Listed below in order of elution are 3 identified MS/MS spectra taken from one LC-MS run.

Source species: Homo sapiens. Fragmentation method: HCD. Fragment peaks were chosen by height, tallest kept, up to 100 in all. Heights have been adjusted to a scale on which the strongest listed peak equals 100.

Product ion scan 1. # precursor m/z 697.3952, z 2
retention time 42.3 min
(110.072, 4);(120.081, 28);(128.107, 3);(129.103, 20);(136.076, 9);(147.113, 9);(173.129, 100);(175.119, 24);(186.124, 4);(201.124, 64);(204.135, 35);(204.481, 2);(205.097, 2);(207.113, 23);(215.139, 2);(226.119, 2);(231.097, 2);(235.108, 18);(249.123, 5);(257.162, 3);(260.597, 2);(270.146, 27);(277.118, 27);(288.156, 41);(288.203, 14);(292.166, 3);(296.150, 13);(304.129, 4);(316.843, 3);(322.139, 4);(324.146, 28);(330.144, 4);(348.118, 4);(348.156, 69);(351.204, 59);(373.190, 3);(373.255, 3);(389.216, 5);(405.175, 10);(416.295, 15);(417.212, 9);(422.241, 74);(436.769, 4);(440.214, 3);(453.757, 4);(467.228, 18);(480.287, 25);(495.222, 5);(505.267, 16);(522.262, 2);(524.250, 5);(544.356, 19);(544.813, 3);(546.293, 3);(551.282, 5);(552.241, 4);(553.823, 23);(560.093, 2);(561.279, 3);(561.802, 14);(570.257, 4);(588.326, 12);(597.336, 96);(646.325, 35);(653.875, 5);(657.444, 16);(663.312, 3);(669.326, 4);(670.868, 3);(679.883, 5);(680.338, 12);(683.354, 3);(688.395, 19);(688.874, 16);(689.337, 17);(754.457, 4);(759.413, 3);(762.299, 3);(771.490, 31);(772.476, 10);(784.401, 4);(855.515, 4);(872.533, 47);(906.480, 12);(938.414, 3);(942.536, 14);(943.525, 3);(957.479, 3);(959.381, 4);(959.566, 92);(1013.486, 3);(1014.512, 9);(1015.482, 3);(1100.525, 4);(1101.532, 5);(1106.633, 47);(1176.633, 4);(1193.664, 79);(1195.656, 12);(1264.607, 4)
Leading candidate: SLSFSTNLQKRL
Certainty: secure
Monoisotopic mass: 1392.7725 Da
Order not shown by the fragments: R11-L12
Annotated peaks:
| m/z | ion |
|---|---|
| 120.081 | immonium F |
| 173.129 | a2+ |
| 201.124 | b2+ |
| 207.113 | int. SF-CO |
| 235.108 | int. SF |
| 257.162 | int. QK |
| 270.146 | b3-H2O+ |
| 288.156 | b3+ |
| 288.203 | y2+ |
| 304.129 | int. SFS-H2O |
| 322.139 | int. SFS |
| 416.295 | y3+ |
| 417.212 | b4-H2O+ |
| 436.769 | y7++ |
| 480.287 | y8++ |
| 522.262 | b5+ |
| 544.356 | y4+ |
| 544.813 | y9-H2O++ |
| 553.823 | y9++ |
| 588.326 | y10-H2O++ |
| 597.336 | y10++ |
| 653.875 | y11++ |
| 657.444 | y5+ |
| 688.395 | parent-H2O++ |
| 688.874 | parent-NH3++ |
| 754.457 | y6-NH3+ |
| 771.490 | y6+ |
| 855.515 | y7-NH3+ |
| 872.533 | y7+ |
| 942.536 | y8-NH3+ |
| 959.566 | y8+ |
| 1106.633 | y9+ |
| 1176.633 | y10-NH3+ |
| 1193.664 | y10+ |

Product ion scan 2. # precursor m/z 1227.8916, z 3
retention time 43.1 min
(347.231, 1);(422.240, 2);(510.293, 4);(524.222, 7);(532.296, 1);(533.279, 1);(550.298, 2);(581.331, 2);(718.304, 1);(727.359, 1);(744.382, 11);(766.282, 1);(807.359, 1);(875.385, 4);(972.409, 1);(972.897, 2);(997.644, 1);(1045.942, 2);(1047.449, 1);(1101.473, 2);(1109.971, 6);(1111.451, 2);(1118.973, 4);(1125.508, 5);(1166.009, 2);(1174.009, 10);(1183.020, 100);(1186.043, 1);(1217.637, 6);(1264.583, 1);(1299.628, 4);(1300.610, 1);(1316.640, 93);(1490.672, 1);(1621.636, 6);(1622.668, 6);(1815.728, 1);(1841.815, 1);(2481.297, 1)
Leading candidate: MGRISHFSC[Carbamidomethyl]LKDRHDFGFPEEEFDGHQFQK
Certainty: probable
Monoisotopic mass: 3680.6678 Da
Order not shown by the fragments: M1-K11, H14-D15, F16-F18, P19-D24, G25-H26, F28-K30
Annotated peaks:
| m/z | ion |
|---|---|
| 422.240 | y3+ |
| 524.222 | int. DRHD |
| 533.279 | y4-NH3+ |
| 550.298 | y4+ |
| 727.359 | y6-NH3+ |
| 744.382 | y6+ |
| 1047.449 | y17++ |
| 1125.508 | y18++ |
| 1174.009 | y19-H2O++ |
| 1183.020 | y19++ |
| 1490.672 | y12+ |
| 1841.815 | y15+ |

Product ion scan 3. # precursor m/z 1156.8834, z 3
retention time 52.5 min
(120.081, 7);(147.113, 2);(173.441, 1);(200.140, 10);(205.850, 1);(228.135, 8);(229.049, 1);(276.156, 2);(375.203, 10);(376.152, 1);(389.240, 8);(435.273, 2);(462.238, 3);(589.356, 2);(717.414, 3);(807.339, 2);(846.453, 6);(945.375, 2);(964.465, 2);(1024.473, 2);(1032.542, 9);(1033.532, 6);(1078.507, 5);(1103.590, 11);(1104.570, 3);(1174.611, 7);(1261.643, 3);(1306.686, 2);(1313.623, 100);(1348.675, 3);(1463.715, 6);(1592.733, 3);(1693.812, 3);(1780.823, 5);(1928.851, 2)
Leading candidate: SVLHEMIQQTFNLFSTEDSSAAWEQSLLEK
Certainty: probable
Monoisotopic mass: 3467.6555 Da
Order not shown by the fragments: S1-L13, S26-L27
Annotated peaks:
| m/z | ion |
|---|---|
| 120.081 | immonium F |
| 147.113 | y1+ |
| 276.156 | y2+ |
| 375.203 | int. FNL |
| 389.240 | y3+ |
| 462.238 | int. NLFS |
| 589.356 | y5+ |
| 717.414 | y6+ |
| 846.453 | y7+ |
| 964.465 | y17++ |
| 1032.542 | y8+ |
| 1103.590 | y9+ |
| 1174.611 | y10+ |
| 1261.643 | y11+ |
| 1348.675 | y12+ |
| 1463.715 | y13+ |
| 1592.733 | y14+ |
| 1693.812 | y15+ |
| 1780.823 | y16+ |